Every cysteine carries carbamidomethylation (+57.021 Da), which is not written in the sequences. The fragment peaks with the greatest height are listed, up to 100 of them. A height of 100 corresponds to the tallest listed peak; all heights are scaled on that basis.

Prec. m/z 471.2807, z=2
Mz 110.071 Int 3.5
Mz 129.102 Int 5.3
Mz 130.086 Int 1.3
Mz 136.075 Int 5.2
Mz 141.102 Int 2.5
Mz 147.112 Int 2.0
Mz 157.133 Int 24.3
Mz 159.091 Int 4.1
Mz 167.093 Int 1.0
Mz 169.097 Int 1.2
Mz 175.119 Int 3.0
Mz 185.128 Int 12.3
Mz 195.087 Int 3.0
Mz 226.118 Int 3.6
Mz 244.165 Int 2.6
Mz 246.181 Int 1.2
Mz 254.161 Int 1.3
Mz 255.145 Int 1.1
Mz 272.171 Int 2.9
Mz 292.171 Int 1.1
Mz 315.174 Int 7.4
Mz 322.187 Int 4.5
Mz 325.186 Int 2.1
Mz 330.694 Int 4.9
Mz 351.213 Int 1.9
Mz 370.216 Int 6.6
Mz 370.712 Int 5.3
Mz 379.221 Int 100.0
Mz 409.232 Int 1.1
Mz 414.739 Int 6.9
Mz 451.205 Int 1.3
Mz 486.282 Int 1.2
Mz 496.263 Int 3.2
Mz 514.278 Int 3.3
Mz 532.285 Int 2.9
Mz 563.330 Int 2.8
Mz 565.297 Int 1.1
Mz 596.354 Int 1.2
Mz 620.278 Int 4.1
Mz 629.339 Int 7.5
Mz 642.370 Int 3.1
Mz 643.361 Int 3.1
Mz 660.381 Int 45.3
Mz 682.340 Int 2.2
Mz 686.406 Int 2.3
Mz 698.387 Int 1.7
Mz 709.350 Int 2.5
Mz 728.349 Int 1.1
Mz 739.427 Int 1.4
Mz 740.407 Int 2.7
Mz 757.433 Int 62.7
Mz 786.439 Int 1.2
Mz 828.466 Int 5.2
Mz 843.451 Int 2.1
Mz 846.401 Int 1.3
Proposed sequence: LAPPRYPK - very high, 99%
Mods: none | Chemical formula: C45H72N12O10 | Calculated mass: 940.5494 Da | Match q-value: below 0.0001 | Protein: Chloride intracellular channel protein 6 (CLIC6, Q96NY7) | Organism: Homo sapiens | Observed mass: 940.547 Da
Ions assigned: 129.102 y(1)-H2O; 130.086 y(1)-NH3; 136.075 imm Y; 141.102 int. AP-CO; 147.112 y(1); 157.133 a(2); 169.097 int. AP; 185.128 b(2); 244.165 y(2); 254.161 int. PR; 330.694 y(5)++; 351.213 int. PPR; 379.221 y(6)++; 414.739 y(7)++; 514.278 int. PPRY; 563.330 y(4); 643.361 y(5)-NH3; 660.381 y(5); 740.407 y(6)-NH3; 757.433 y(6); 828.466 y(7)

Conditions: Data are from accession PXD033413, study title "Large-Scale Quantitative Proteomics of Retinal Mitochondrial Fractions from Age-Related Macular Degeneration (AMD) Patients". organism=Homo sapiens. Experimental condition: material: retinal pigment epithelium, organelle-enriched fraction; clinical group: early AMD (Minnesota Grading System stage 2). Proteolysis was carried out with trypsin. Spectra from Orbitrap Fusion Lumos.